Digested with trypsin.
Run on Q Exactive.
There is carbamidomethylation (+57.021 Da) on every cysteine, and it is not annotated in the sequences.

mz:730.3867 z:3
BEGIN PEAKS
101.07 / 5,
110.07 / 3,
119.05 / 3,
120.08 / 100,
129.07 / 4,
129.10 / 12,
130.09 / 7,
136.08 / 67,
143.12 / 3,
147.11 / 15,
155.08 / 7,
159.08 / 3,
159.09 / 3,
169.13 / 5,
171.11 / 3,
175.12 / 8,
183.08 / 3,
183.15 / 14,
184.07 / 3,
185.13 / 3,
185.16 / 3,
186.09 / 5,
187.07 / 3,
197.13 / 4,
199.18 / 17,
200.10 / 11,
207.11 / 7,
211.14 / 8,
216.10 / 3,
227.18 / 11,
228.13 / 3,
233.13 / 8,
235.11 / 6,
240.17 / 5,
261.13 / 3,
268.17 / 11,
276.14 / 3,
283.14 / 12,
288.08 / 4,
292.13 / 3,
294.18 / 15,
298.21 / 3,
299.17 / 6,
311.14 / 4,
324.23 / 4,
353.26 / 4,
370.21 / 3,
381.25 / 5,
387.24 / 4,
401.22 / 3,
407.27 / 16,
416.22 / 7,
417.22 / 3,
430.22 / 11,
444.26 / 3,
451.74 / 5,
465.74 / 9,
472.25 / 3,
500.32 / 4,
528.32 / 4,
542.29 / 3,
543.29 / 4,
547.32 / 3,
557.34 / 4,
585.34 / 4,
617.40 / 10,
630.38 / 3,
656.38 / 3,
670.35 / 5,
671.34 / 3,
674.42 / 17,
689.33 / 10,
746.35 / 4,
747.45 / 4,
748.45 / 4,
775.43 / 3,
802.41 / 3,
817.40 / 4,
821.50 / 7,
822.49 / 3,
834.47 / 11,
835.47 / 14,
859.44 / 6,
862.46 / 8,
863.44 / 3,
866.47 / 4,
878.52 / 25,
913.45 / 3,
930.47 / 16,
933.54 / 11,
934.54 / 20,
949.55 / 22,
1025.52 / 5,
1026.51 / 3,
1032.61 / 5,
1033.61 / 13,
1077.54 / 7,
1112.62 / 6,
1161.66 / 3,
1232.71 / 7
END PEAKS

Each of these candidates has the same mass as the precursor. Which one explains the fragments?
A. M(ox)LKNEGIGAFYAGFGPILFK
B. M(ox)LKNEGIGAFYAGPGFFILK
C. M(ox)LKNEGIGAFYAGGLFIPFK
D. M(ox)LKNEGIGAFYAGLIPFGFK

Choice A, M(ox)LKNEGIGAFYAGFGPILFK.

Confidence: 99%
Labelled peaks: 101.07 is GA-CO internal | 120.08 is F immonium | 129.07 is GA internal | 129.10 is y1-H2O | 130.09 is y1-NH3 | 136.08 is Y immonium | 143.12 is GI-CO internal | 147.11 is y1 | 155.08 is GP internal | 159.08 is EG-CO internal | 171.11 is GI internal | 183.15 is PI-CO internal | 187.07 is EG internal | 197.13 is b2-CH4SO | 199.18 is IL-CO internal | 207.11 is YA-CO internal | 211.14 is PI internal | 227.18 is IL internal | 228.13 is GIG internal | 233.13 is a2 | 235.11 is YA internal | 261.13 is b2 | 268.17 is GPI internal | 276.14 is GAF internal | 283.14 is FY-CO internal | 292.13 is YAG internal | 294.18 is y2 | 299.17 is GIGA internal | 311.14 is FY internal | 324.23 is PIL internal | 381.25 is GPIL internal | 407.27 is y3 | 430.22 is b8++ | 465.74 is b9++ | 617.40 is y5 | 674.42 is y6 | 689.33 is b6 | 802.41 is b7 | 821.50 is y7 | 859.44 is b8 | 866.47 is b9-CH4SO | 878.52 is y8 | 913.45 is b9-NH3 | 930.47 is b9 | 949.55 is y9 | 1077.54 is b10 | 1112.62 is y10